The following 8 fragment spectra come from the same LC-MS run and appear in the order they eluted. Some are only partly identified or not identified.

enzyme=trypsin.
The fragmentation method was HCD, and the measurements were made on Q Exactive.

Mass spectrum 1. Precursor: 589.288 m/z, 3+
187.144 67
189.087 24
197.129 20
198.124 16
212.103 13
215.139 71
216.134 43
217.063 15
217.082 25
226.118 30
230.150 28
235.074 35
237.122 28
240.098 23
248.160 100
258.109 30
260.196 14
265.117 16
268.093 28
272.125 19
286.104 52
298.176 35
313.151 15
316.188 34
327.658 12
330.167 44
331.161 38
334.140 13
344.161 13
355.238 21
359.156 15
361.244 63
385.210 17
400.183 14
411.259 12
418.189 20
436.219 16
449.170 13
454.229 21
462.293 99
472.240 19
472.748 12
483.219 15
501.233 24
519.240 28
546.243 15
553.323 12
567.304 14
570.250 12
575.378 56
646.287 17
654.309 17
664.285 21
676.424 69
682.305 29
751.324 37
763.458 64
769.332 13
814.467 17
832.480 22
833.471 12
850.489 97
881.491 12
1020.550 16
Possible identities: {"SKDSTYSM[Oxidation]SSTLTLTK": 0.99}
Matched peaks:
TL-CO internal: 187.144
ST internal: 189.087
TL-H2O internal: 197.129
b2-H2O+: 198.124
TL internal: 215.139
b2+: 216.134
SM[Oxidation]-H2O internal: 217.063
y2-H2O+: 230.150
SM[Oxidation] internal: 235.074
TY-CO internal: 237.122
y2+: 248.160
TY internal: 265.117
TLT-H2O internal: 298.176
b3-H2O+: 313.151
TLT internal: 316.188
b3+: 331.161
y3+: 361.244
b4-H2O+: 400.183
b4+: 418.189
y4+: 462.293
b5-H2O+: 501.233
b5+: 519.240
y5+: 575.378
a6+: 654.309
b6-H2O+: 664.285
y6+: 676.424
b6+: 682.305
b7-H2O+: 751.324
y7+: 763.458
b7+: 769.332
y8-H2O+: 832.480
y8-NH3+: 833.471
y8+: 850.489

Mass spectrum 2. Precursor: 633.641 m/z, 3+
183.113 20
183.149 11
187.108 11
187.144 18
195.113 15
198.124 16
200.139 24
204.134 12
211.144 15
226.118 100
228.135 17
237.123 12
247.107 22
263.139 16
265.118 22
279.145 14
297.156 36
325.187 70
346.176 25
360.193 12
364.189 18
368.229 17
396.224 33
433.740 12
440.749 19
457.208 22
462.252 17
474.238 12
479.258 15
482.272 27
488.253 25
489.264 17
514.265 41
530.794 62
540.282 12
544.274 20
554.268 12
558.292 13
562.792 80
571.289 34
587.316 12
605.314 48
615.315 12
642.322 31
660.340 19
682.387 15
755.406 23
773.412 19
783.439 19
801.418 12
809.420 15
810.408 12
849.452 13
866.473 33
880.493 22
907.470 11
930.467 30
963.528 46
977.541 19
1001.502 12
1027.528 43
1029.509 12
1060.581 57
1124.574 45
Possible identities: none found

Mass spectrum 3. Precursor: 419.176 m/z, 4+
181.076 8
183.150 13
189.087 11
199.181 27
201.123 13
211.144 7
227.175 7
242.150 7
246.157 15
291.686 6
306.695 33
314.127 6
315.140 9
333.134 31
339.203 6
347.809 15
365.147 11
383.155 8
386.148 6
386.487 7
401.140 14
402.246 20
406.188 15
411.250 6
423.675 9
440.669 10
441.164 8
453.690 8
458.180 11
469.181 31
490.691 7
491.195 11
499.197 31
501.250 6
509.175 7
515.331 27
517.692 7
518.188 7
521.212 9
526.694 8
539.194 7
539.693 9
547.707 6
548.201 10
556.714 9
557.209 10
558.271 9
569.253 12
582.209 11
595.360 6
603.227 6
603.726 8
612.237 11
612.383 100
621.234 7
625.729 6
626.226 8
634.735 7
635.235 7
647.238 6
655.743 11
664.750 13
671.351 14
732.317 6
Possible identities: {"SLTSEDTAVYYC[Carbamidomethyl]AR plus a calcium ion in place of two protons (+37.947 Da), site not determined": 0.40}
Matched peaks:
b2+: 201.123
y2+: 246.157
y3+: 406.188
y4+: 569.253
y10-NH3++: 634.735
y10-NH3++ 13C: 635.235
y5+: 732.317

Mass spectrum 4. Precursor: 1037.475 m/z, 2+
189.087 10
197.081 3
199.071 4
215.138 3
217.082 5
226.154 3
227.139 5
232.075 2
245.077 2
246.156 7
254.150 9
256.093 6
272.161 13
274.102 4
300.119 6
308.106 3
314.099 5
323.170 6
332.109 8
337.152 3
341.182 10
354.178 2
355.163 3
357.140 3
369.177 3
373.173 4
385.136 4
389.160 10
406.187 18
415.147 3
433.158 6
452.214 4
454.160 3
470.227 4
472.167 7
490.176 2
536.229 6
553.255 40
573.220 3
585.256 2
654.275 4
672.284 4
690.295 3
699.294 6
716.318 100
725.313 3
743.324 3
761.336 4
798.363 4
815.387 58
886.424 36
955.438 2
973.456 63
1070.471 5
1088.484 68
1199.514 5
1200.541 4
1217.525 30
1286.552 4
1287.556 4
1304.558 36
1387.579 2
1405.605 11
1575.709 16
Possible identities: {"MHLSSLTSEDSAVYFC[Carbamidomethyl]AR": 0.98}
Matched peaks:
TS internal: 189.087
SE-H2O internal: 199.071
LT internal: 215.138
SE internal: 217.082
C[Carbamidomethyl]A internal: 232.075
ED internal: 245.077
y2+: 246.156
DSA-H2O internal: 256.093
DSA internal: 274.102
FC[Carbamidomethyl] internal: 308.106
SED-H2O internal: 314.099
SED internal: 332.109
DSAV internal: 373.173
y3-NH3+: 389.160
y3+: 406.187
TSED internal: 433.158
y4-NH3+: 536.229
y4+: 553.255
y5-NH3+: 699.294
y5+: 716.318
y6-NH3+: 798.363
y6+: 815.387
y7+: 886.424
y8-H2O+: 955.438
y8+: 973.456
y9-H2O+: 1070.471
y9+: 1088.484
y10-H2O+: 1199.514
y10+: 1217.525
y11-H2O+: 1286.552
y11-H2O+ 13C: 1287.556
y11+: 1304.558
y12+: 1405.605

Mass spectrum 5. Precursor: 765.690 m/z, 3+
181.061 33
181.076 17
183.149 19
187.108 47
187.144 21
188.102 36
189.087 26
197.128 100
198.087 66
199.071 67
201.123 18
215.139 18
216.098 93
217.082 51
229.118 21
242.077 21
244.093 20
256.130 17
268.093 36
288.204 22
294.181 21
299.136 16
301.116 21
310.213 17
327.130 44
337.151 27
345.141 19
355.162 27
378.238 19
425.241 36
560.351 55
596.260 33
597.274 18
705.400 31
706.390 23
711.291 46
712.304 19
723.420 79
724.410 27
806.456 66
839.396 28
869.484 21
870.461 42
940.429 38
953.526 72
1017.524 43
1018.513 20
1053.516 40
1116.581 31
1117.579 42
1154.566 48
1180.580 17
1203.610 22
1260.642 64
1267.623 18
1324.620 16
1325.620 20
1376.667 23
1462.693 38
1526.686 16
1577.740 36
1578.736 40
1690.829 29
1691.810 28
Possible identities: {"NTEPVLDSDGSYFM[Oxidation]YSK[Carbamidomethyl]LR": 0.75}
Matched peaks:
a2+: 188.102
b2-H2O+: 198.087
b2-NH3+: 199.071
b2+: 216.098
y2+: 288.204
PVL internal: 310.213
b3-H2O+: 327.130
b3+: 345.141
PVLD internal: 425.241
y4+: 560.351
y5-H2O+: 705.400
y5-NH3+: 706.390
y5+: 723.420
y6-CH4SO+: 806.456
y6+: 870.461
y7-CH4SO+: 953.526
y7+: 1017.524
y8-CH4SO+: 1116.581
y8-CH4SO+ 13C: 1117.579
y8+: 1180.580
y9-CH4SO+: 1203.610
y10-CH4SO+: 1260.642
y9+: 1267.623
y10+: 1324.620
y10+ 13C: 1325.620
y12-CH4SO+: 1462.693
y12+: 1526.686

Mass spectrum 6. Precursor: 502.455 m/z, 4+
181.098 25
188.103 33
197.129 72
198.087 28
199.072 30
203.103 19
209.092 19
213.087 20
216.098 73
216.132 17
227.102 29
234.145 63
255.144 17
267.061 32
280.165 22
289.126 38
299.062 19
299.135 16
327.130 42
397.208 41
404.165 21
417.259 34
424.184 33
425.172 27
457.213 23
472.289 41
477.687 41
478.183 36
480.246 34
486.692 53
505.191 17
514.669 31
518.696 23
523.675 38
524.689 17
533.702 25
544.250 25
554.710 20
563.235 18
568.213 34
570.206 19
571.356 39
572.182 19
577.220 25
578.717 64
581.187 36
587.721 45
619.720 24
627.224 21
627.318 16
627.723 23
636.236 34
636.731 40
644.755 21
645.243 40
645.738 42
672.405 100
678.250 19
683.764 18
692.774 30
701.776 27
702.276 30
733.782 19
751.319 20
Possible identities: {"NTEPVLDSDGSYFM[Oxidation]YSK + a calcium ion in place of two protons (+37.947 Da) (site open)": 0.40}
Matched peaks:
a2+: 188.103
b2-H2O+: 198.087
b2-NH3+: 199.072
b2+: 216.098
y2-H2O+: 216.132
y2+: 234.145
b3-H2O+: 327.130
y3+: 397.208
b4-H2O+: 424.184
y4-CH4SO+: 480.246
y10-CH4SO++: 587.721
y10++: 619.720
y5-CH4SO+: 627.318
y12-CH4SO++: 701.776
y12-CH4SO++ 13C: 702.276
y12++: 733.782

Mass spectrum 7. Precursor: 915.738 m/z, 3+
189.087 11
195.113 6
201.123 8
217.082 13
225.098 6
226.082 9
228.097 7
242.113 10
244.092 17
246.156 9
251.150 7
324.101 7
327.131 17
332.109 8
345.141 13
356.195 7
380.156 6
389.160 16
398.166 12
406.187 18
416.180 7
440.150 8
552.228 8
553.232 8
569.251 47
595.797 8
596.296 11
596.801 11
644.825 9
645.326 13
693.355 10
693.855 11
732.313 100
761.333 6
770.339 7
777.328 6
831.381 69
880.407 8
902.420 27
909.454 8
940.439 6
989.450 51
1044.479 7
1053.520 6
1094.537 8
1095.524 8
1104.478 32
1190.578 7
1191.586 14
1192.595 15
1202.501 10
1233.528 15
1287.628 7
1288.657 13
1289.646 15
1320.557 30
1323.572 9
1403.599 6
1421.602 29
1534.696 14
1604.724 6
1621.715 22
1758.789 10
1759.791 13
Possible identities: {"SSSTAYM[Oxidation]ELHSLTSEDSAVYYC[Carbamidomethyl]AR at M+1": 0.90}
Matched peaks:
ST internal: 189.087
SL internal: 201.123
SE internal: 217.082
HS internal: 225.098
b3-H2O+: 244.092
y2+: 246.156
LH internal: 251.150
YC[Carbamidomethyl] internal: 324.101
SED internal: 332.109
b4-H2O+: 345.141
y3-NH3+: 389.160
y3+: 406.187
b5-H2O+: 416.180
YM[Oxidation]E internal: 440.150
y4-NH3+: 552.228
b10-H2O++: 553.232
y4+: 569.251
y5+: 732.313
y6+: 831.381
y7+: 902.420
y8+: 989.450
y9+: 1104.478
y10+: 1233.528
y11+: 1320.557
y12-H2O+: 1403.599
y12+: 1421.602
y13+: 1534.696
y14+: 1621.715
y15+: 1758.789
y15+ 13C: 1759.791

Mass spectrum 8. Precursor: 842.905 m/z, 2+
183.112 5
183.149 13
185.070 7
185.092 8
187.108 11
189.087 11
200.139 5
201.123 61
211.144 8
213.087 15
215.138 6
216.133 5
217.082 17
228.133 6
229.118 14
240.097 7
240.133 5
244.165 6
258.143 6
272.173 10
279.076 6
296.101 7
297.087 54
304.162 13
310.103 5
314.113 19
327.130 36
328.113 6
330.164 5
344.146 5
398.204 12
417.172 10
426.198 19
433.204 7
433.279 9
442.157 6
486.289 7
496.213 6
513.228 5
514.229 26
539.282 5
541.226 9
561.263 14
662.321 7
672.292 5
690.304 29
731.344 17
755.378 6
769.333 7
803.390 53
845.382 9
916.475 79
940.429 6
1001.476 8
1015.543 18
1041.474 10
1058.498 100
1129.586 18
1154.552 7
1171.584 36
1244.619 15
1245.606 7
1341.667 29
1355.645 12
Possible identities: {"DLDPN[Deamidated]NVIIEQEER": 0.98}
Matched peaks:
a2+: 201.123
b2+: 229.118
y2+: 304.162
PN[Deamidated]N internal: 327.130
DPN[Deamidated] internal: 328.113
b3+: 344.146
PN[Deamidated]NV internal: 426.198
y3+: 433.204
DPN[Deamidated]N internal: 442.157
PN[Deamidated]NVI internal: 539.282
y4+: 561.263
y5-H2O+: 672.292
y5+: 690.304
b7+: 769.333
y6+: 803.390
y7+: 916.475
y8+: 1015.543
y9+: 1129.586
y10+: 1244.619
y11+: 1341.667